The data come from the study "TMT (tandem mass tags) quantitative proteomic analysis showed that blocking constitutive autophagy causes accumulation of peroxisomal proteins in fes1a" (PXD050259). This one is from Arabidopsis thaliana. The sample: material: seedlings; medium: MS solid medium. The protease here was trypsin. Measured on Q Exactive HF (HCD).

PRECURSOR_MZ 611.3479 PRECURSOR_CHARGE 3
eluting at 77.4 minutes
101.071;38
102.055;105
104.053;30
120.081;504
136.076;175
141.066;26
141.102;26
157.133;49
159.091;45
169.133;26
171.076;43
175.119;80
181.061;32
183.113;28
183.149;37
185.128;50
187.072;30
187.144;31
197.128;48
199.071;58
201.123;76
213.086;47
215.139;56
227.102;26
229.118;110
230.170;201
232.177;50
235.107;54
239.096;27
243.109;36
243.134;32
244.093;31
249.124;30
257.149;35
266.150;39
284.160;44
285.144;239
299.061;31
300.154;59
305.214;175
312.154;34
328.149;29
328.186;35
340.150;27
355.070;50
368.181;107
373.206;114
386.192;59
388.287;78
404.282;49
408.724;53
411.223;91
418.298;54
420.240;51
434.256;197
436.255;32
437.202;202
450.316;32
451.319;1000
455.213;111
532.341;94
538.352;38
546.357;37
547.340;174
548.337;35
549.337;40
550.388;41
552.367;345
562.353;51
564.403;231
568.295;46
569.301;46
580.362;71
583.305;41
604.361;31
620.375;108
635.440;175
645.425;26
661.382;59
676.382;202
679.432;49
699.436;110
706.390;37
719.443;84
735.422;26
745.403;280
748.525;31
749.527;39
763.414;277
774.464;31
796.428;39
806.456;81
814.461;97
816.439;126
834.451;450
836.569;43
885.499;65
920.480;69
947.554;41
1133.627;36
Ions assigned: 451.319 [y(1)] | 552.367 [y(2)] | 699.436 [y(3)] | 814.461 [y(4)] | 885.499 [y(5)] | 434.256 [b(1)] | 547.340 [b(2)] | 676.382 [b(3)] | 763.414 [b(4)] | 834.451 [b(5)] | 745.403 [b(4)-H2O] | 816.439 [b(5)-H2O] | 735.422 [a(4)] | 806.456 [a(5)] | 157.133 [internal AI-CO] | 185.128 [internal AI] | 187.072 [internal AD] | 215.139 [internal LE-CO] | 243.134 [internal LE] | 249.124 [internal FT] | 300.154 [internal IAD] | 102.055 [immonium E] | 120.081 [immonium F] | 305.214 [intact tag]
Possible identities:
  (tmtpro)-ELESAIADFTK(tmtpro) - firm, 99%
Mods: a TMTpro tag on the N-terminus and a TMTpro tag on K11
Formula: C70[13C]14H136N14[15N]4O26
Calculated monoisotopic mass: 1831.0224 Da
Intensity explained: 49%
Backbone bonds with an ion: 10 of 10